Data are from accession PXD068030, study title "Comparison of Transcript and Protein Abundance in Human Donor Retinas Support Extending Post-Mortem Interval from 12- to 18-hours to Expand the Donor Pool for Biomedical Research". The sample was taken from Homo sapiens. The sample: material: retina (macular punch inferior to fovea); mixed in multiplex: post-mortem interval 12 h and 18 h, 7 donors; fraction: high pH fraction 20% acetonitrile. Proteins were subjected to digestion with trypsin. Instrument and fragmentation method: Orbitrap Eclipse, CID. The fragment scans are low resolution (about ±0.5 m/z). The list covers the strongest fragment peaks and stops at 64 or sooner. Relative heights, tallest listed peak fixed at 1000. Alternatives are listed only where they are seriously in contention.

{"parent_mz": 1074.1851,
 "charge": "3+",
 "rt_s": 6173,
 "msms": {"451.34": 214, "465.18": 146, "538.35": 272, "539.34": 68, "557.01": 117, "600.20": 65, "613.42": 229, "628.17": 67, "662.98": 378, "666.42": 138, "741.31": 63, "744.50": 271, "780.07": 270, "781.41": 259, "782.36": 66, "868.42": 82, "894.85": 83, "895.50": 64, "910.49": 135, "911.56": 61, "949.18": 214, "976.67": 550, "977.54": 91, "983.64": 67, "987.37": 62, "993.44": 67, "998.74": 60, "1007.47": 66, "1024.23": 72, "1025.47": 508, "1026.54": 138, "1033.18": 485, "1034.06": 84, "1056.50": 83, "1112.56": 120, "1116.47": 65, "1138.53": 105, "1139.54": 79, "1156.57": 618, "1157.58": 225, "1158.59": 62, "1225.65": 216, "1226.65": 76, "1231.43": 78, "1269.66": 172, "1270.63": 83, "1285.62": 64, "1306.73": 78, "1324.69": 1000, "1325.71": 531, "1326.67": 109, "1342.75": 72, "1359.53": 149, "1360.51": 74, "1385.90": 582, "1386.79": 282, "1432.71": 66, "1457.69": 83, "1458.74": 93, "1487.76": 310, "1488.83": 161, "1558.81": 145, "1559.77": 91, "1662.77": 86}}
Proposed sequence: (+304.21)-SLSFEDELVYADDYIMDEDQSK(+304.21)
Confidence: almost certain
Next best: none in contention
Chemical formula: C129[13C]14H216N26[15N]4O51S
Calculated monoisotopic mass: 3219.5303 Da
Share of listed intensity explained: 82%
Cleavages seen: 16 of 21
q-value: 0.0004
Ions assigned: 451.34 (y1), 538.35 (y2), 539.34 (y2 iso1), 557.01 (b7^2), 613.42 (b8^2), 662.98 (b9^2), 666.42 (y3), 744.50 (b10^2), 780.07 (b11^2), 781.41 (y4), 782.36 (y4 iso1), 868.42 (b5), 894.85 (b13^2), 910.49 (y5), 911.56 (y5 iso1), 949.18 (y13^2), 976.67 (b14^2), 983.64 (b6), 998.74 (y14^2), 1007.47 (y6-H2O), 1024.23 (b15-H2O^2), 1025.47 (y6), 1026.54 (y6 iso1), 1033.18 (b15^2), 1112.56 (b7), 1138.53 (y7-H2O), 1156.57 (y7), 1157.58 (y7 iso1), 1225.65 (b8), 1226.65 (b8 iso1), 1269.66 (y8), 1270.63 (y8 iso1), 1324.69 (b9), 1325.71 (b9 iso1), 1385.90 (b21^2), 1432.71 (y9), 1487.76 (b10), 1488.83 (b10 iso1), 1558.81 (b11), 1559.77 (b11 iso1), 1662.77 (y11)